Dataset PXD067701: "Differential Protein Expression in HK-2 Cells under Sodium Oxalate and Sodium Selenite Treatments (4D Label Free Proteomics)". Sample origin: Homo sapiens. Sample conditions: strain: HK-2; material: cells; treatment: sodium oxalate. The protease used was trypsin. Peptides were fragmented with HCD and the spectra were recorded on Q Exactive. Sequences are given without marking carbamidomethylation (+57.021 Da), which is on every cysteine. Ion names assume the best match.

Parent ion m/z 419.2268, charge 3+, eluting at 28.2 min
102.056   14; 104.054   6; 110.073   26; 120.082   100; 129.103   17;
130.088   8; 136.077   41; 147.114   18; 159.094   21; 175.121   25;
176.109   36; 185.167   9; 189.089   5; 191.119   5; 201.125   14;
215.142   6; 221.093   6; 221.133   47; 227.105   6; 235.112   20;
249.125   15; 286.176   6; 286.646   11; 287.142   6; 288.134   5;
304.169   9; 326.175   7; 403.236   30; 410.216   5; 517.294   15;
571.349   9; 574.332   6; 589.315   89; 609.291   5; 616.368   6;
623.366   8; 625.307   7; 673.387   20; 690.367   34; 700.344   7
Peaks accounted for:
* 147.114 = y1
* 571.349 = y5
* 286.176 = y5++
* 129.103 = y1-H2O
* 130.088 = y1-NH3
* 102.056 = E immonium
* 104.054 = M immonium
* 110.073 = H immonium
* 120.082 = F immonium
First choice: TPHFMAPEVVK (outside chance, 25%)
Precursor neutral mass: 1254.659 Da